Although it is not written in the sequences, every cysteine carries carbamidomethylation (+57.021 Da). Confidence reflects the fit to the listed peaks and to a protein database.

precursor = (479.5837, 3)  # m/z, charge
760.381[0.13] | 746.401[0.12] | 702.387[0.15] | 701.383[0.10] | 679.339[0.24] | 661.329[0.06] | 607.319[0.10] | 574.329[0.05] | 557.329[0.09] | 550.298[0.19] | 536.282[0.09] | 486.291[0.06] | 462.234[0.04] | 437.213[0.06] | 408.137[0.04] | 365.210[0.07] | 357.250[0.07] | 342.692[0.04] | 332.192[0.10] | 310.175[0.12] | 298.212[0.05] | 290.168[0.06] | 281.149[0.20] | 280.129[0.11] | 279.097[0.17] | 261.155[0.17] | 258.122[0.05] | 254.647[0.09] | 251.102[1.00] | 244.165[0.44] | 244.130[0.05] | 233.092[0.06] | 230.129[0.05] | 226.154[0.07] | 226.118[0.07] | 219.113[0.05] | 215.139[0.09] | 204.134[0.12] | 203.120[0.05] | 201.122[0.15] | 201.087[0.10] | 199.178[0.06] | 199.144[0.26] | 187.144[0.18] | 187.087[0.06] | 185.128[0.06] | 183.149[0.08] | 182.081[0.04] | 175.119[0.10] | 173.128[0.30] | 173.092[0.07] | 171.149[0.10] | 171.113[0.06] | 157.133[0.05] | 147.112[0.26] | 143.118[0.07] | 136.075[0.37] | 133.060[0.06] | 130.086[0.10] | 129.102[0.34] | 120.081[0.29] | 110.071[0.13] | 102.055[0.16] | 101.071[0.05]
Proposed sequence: LEHGVAEGSAEIPK (99%)
Mods: none | Elemental formula: C62H101N17O22 | Bond coverage: 9 of 13 | Order taken from the database: L1-G4, G8-S9
Marked peaks: immonium E (102.055), immonium H (110.071), y1-H2O (129.102), y1-NH3 (130.086), y1 (147.112), a2 (215.139), b4++ (219.113), y2-H2O (226.154), y2 (244.165), y3 (357.250), b4 (437.213), y4 (486.291), b5 (536.282), y5 (557.329), b6 (607.319), y7 (701.383)

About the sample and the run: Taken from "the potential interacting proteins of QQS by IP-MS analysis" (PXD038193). Biological source: Arabidopsis thaliana. Sample conditions: material: anthers; time: flower stage 12-15; genotype: QQS overexpression (35S:QQS-Flag); extract: anti-FLAG immunoprecipitation. Digest: trypsin. Setup: LTQ, HCD.